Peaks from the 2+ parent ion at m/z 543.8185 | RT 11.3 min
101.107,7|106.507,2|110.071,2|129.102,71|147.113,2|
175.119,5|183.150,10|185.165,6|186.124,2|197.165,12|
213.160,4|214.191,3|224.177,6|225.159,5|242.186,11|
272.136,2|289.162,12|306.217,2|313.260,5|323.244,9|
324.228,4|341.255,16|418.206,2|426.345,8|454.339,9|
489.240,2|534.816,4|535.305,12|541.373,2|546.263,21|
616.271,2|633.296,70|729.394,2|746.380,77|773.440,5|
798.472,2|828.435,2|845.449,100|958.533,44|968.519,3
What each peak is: 175.119 [y1 +R], 289.162 [y2 +N], 418.206 [y3 +E], 489.240 [y4 +A], 546.263 [y5 +G], 633.296 [y6 +S], 746.380 [y7 +I], 845.449 [y8 +V], 958.533 [y9 +L], 242.186 [b2 +KL], 341.255 [b3 +V], 454.339 [b4 +I], 541.373 [b5 +S], 798.472 [b8 +GAE], 272.136 [y2-17], 616.271 [y6-17], 224.177 [b2-18], 225.159 [b2-17], 323.244 [b3-18], 324.228 [b3-17], 101.107 [a1], 214.191 [a2], 313.260 [a3], 426.345 [a4], 534.816 [prec-18^2], 535.305 [prec-17^2], 185.165 [internal LV-28], 213.160 [internal LV]
First choice: KLVISGAENR
How sure: very strong, 99%
Lower-ranked matches: n/a
Molecular formula: C46H83N15O15
Error: +2.9 ppm
Bond coverage: 9 of 9
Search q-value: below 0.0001
Protein: Glutamate--tRNA ligase (gltX, Q6LYI0)
Position in protein: 409-418
Measured neutral mass: 1085.622 Da
Order not shown by the fragments: none

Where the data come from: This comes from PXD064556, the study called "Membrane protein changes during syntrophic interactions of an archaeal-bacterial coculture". Species in the dataset: Nitratidesulfovibrio vulgaris str. Hildenborough and Methanococcus maripaludis S2. Conditions of this sample: treatment: monoculture; material: whole cells; medium: CCMA medium, anaerobic, 37 °C; time: stationary phase. The digestion used trypsin. MS2 spectra: HCD, acquired on Orbitrap Exploris 480.